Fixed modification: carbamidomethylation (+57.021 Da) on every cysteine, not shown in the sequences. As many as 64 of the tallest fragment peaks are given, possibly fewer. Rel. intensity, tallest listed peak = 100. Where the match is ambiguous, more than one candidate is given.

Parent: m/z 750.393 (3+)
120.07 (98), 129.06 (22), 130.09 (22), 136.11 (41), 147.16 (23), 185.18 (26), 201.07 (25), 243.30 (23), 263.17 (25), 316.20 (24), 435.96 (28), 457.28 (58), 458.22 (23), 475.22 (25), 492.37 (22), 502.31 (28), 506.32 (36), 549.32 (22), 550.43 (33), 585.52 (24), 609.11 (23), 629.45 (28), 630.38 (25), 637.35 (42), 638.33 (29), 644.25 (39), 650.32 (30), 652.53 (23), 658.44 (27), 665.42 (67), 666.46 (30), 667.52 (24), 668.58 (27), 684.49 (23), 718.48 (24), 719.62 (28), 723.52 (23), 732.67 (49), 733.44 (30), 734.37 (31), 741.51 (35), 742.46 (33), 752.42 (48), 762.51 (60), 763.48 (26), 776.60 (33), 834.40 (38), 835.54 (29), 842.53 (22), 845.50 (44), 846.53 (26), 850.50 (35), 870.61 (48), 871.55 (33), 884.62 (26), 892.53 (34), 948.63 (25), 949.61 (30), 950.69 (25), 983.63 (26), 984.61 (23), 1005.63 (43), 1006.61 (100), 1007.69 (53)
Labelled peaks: 120.07: imm(F), 147.16: y1, 550.43: y5, 665.42: y6, 666.46: y6 isotope, 835.54: y8, 842.53: a10, 850.50: b19++, 870.61: b10, 871.55: b10 isotope, 892.53: y9, 949.61: y10, 983.63: b11, 1006.61: y11, 1007.69: y11 isotope
Candidate: VATVDAGANALFIGGGGLN(deam)GQFAK (high)
Mods: deamidation on N19 | Monoisotopic mass: 2248.1488 Da | Intensity explained: 31% | Cleavages seen: 9 of 23

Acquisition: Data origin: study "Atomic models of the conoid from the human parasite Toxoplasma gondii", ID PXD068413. Taxonomy: Toxoplasma gondii. Digested with trypsin. The experiment used Orbitrap Eclipse as its mass spectrometer. MS2 resolution: low (0.5 m/z tolerance).